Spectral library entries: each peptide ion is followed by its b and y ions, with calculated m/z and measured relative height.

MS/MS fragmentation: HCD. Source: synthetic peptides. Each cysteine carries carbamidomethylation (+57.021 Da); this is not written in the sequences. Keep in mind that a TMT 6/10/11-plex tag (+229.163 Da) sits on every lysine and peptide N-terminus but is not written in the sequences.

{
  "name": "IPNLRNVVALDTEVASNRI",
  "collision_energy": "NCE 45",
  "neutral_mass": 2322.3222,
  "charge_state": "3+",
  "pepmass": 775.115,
  "ions": [[288.203, 5, "y2"], [343.254, 100, "b1"], [402.246, 6, "y3"], [412.271, 11, "b5 2+"], [469.293, 16, "b6 2+"], [489.278, 9, "y4"], [518.827, 14, "b7 2+"], [554.350, 40, "b3"], [560.315, 11, "y5"], [568.361, 18, "b8 2+"], [603.880, 18, "b9 2+"], [659.383, 19, "y6"], [660.422, 6, "b10 2+"], [667.434, 17, "b4"], [717.935, 43, "b11 2+"], [768.459, 8, "b12 2+"], [832.980, 19, "b13 2+"], [889.474, 30, "y8"], [991.045, 7, "y18 2+"], [1004.501, 13, "y9"], [1188.622, 9, "y11"]]
}

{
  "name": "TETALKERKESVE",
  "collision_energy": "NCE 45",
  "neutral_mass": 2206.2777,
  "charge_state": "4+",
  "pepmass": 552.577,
  "ions": [[148.060, 45, "y1"], [247.129, 12, "y2"], [331.218, 35, "b1"], [460.260, 81, "b2"], [463.282, 8, "b8 3+"], [488.293, 6, "y8 3+"], [488.785, 33, "y6 2+"], [549.666, 11, "y10 3+"], [551.847, 43, "b6 2+"], [561.308, 85, "b3"], [583.349, 44, "y11 3+"], [616.369, 42, "b7 2+"], [625.382, 21, "b10 3+"], [632.345, 100, "b4"], [694.419, 25, "b8 2+"], [745.429, 23, "b5"], [820.461, 26, "y5"], [823.996, 13, "y10 2+"], [874.520, 17, "y11 2+"], [939.041, 34, "y12 2+"]]
}

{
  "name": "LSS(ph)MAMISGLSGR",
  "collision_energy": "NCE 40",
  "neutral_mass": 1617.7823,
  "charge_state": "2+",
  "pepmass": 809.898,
  "ions": [[175.119, 100, "y1"], [232.140, 15, "y2"], [319.172, 18, "y3"], [343.254, 90, "b1"], [430.286, 43, "b2"], [432.257, 7, "y4"], [489.278, 18, "y5"], [576.310, 21, "y6"], [689.394, 16, "y7"], [799.362, 13, "b5"], [820.435, 16, "y8"], [891.472, 18, "y9"], [930.403, 7, "b6"], [1022.512, 25, "y10"]]
}

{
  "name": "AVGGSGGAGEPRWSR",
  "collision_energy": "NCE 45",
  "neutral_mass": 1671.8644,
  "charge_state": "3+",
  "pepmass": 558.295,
  "ions": [[175.119, 100, "y1"], [262.151, 13, "y2"], [301.207, 61, "b1"], [351.196, 79, "y5 2+"], [400.276, 38, "b2"], [448.230, 30, "y3"], [457.297, 25, "b3"], [479.746, 4, "y8 2+"], [514.319, 34, "b4"], [601.351, 14, "b5"], [604.331, 3, "y4"], [608.794, 4, "y12 2+"], [637.305, 11, "y13 2+"], [658.372, 16, "b6"], [686.839, 10, "y14 2+"], [701.384, 11, "y5"], [715.394, 50, "b7"], [786.431, 12, "b8"], [843.452, 14, "b9"], [972.495, 9, "b10"], [1273.603, 4, "y13"]]
}

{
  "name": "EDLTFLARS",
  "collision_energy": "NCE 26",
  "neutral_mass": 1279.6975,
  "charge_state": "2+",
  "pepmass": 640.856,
  "ions": [[262.151, 3, "y2"], [333.188, 3, "y3"], [359.213, 14, "b1"], [446.272, 4, "y4"], [474.240, 69, "b2"], [587.324, 11, "b3"], [588.335, 100, "b8 2+"], [593.341, 5, "y5"], [688.371, 16, "b4"], [694.388, 9, "y6"], [807.472, 64, "y7"], [835.440, 33, "b5"], [922.499, 14, "y8"], [948.524, 19, "b6"], [1019.561, 13, "b7"]]
}

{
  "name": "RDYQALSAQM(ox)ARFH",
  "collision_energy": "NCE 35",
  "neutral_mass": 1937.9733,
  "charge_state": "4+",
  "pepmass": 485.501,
  "ions": [[156.077, 46, "y1"], [265.645, 5, "y4 2+"], [303.145, 7, "y2"], [339.163, 5, "y5 2+"], [403.192, 3, "y6 2+"], [432.232, 100, "b5 2+"], [482.227, 4, "y8 2+"], [488.774, 53, "b6 2+"], [530.283, 38, "y4"], [532.290, 100, "b7 2+"], [546.286, 18, "b12 3+"], [567.809, 67, "b8 2+"], [595.309, 3, "b13 3+"], [631.838, 31, "b9 2+"], [677.319, 15, "y5"], [863.457, 5, "b5"]]
}

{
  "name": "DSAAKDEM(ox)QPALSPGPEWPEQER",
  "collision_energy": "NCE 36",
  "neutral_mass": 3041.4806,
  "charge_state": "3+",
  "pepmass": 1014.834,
  "ions": [[175.119, 13, "y1"], [304.162, 3, "y2"], [345.197, 14, "b1"], [432.229, 15, "b2"], [466.284, 6, "b5 2+"], [503.266, 5, "b3"], [523.798, 50, "b6 2+"], [535.749, 5, "y8 2+"], [561.263, 3, "y4"], [588.319, 30, "b7 2+"], [612.786, 17, "y10 2+"], [656.302, 5, "y11 2+"], [658.315, 41, "y5"], [661.837, 10, "b8 2+"], [725.866, 34, "b9 2+"], [774.392, 9, "b10 2+"], [796.889, 3, "y14 2+"], [809.911, 27, "b11 2+"], [844.395, 36, "y6"], [866.453, 18, "b12 2+"], [909.969, 13, "b13 2+"], [931.561, 4, "b5"], [973.437, 4, "y7"], [987.006, 2, "b15 2+"], [1046.588, 10, "b6"], [1070.490, 16, "y8"], [1100.054, 2, "b17 2+"], [1127.512, 24, "y9"], [1175.631, 8, "b7"], [1193.094, 1, "b18 2+"], [1224.564, 100, "y10"], [1311.596, 44, "y11"], [1322.666, 3, "b8"], [1349.653, 1, "y22 2+"], [1424.680, 15, "y12"], [1434.692, 2, "b22 2+"], [1450.725, 3, "b9"], [1495.718, 7, "y13"], [1592.770, 29, "y14"]]
}

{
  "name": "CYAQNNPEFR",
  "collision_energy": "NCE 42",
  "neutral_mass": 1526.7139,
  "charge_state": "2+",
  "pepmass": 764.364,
  "ions": [[175.119, 76, "y1"], [322.187, 100, "y2"], [390.201, 76, "b1"], [548.283, 36, "y4"], [553.264, 51, "b2"], [624.301, 52, "b3"], [662.326, 8, "y5"], [752.360, 41, "b4"], [776.369, 8, "y6"], [866.403, 32, "b5"], [904.427, 7, "y7"], [975.464, 13, "y8"], [980.446, 28, "b6"], [1138.528, 12, "y9"]]
}

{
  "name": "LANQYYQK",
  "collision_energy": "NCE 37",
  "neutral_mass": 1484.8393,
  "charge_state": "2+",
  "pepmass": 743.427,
  "ions": [[343.254, 64, "b1"], [376.276, 100, "y1"], [414.291, 37, "b2"], [504.334, 43, "y2"], [528.334, 33, "b3"], [656.393, 52, "b4"], [667.398, 47, "y3"], [819.456, 46, "b5"], [830.461, 28, "y4"], [958.520, 19, "y5"], [982.520, 24, "b6"], [1072.562, 20, "y6"], [1110.578, 18, "b7"], [1143.600, 44, "y7"]]
}

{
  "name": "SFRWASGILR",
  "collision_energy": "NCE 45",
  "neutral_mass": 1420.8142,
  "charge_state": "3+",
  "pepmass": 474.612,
  "ions": [[175.119, 100, "y1"], [288.203, 13, "y2"], [310.690, 16, "b3 2+"], [317.202, 45, "b1"], [401.287, 4, "y3"], [403.729, 2, "b4 2+"], [439.248, 3, "b5 2+"], [458.309, 20, "y4"], [464.271, 28, "b2"], [482.764, 9, "b6 2+"], [511.274, 27, "b7 2+"], [545.341, 39, "y5"], [553.317, 3, "y9 2+"], [567.817, 1, "b8 2+"], [616.378, 38, "y6"], [620.372, 2, "b3"], [802.457, 26, "y7"], [964.520, 1, "b6"], [1021.542, 9, "b7"]]
}

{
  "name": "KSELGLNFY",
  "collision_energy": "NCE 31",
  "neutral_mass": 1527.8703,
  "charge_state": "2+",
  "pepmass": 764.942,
  "ions": [[182.081, 2, "y1"], [329.150, 6, "y2"], [458.797, 7, "b4 2+"], [487.308, 21, "b5 2+"], [543.850, 26, "b6 2+"], [587.428, 2, "b1"], [600.871, 100, "b7 2+"], [674.405, 27, "b8 2+"], [803.503, 5, "b3"], [916.587, 4, "b4"], [973.608, 9, "b5"], [1086.692, 6, "b6"], [1200.735, 8, "b7"]]
}